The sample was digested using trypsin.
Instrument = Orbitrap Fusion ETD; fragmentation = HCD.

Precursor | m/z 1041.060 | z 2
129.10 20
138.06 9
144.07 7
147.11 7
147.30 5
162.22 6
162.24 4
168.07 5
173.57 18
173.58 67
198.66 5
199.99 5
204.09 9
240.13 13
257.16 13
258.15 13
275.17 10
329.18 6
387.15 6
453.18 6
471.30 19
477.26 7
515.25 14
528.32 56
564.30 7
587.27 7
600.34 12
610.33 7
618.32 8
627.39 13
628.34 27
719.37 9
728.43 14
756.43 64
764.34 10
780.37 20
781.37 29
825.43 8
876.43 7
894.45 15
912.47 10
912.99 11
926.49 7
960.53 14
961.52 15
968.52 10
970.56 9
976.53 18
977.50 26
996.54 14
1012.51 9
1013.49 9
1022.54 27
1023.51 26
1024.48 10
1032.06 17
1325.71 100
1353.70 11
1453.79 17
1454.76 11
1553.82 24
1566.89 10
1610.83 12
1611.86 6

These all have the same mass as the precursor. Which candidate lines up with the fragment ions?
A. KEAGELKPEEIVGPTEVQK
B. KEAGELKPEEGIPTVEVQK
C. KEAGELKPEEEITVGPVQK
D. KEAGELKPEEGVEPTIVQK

Answer: C, KEAGELKPEEEITVGPVQK. b and y ions matched to peaks: 11 for A, 11 for B, 19 for C and 11 for D.

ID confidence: very strong, 99%
Peaks accounted for: y1-H2O 129.10, y1 147.11, b2-H2O 240.13, y2-H2O 257.16, b2 258.15, y2 275.17, b3 329.18, int(EAGE) 387.15, y4 471.30, b5 515.25, y5 528.32, b6-H2O 610.33, y6 627.39, b6 628.34, b13-NH3++ 719.37, y7 728.43, b7 756.43, y18-NH3++ 968.52, y9 970.56, precursor-H2O++ 1032.06, y12 1325.71, b12 1353.70, y13 1453.79, b13 1454.76, b14 1553.82, y14 1566.89, b15 1610.83